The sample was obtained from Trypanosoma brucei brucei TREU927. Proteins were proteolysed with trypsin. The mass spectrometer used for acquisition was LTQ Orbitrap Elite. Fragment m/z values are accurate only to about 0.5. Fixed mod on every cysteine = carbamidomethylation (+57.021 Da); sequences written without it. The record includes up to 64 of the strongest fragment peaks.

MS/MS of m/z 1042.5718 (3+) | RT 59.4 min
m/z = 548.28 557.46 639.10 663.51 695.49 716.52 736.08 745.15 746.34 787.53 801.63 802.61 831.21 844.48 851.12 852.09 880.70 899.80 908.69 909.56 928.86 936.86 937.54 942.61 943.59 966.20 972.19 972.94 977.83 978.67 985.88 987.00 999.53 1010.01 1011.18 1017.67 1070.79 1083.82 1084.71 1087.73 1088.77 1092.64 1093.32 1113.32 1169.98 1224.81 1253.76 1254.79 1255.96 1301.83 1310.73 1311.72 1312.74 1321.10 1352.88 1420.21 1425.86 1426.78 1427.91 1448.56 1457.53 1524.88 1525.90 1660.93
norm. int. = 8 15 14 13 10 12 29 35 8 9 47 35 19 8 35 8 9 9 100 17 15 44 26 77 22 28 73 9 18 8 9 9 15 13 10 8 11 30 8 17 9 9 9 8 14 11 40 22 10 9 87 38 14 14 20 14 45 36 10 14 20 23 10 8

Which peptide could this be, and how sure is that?
VLPLTHQLNAHTYIVDGPITPESVELLR
Posterior probability: 99%

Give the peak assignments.
908.69 b16(2+) | 1310.73 y12 | 942.61 y8 | 972.19 y26(3+) | 801.63 b14(2+) | 1425.86 y13 | 936.86 b17(2+) | 1253.76 y11 | 1311.72 y12 iso1 | 1426.78 y13 iso1 | 745.15 b13(2+) | 851.12 b15(2+) | 1083.82 b20-H2O(2+) | 1524.88 y14 | 1254.79 y11 iso1 | 943.59 y8 iso1 | 1457.53 y26(2+) | 1087.73 b10 | 999.53 b9-NH3 | 1420.21 b26(2+) | 663.51 b12(2+) | 716.52 y6 | 1224.81 b11 | 1525.90 y14 iso1 | 1301.83 y23(2+) | 1088.77 b10 iso1 | 985.88 b18(2+) | 1092.64 b20(2+)

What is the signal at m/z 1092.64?
The ion observed at m/z 1092.64 is b20(2+). It represents the first 20 residues (VLPLTHQLNAHTYIVDGPIT), charge 2+.

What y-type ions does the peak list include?
y6, y8, y11, y12, y13, y14, y23 and y26.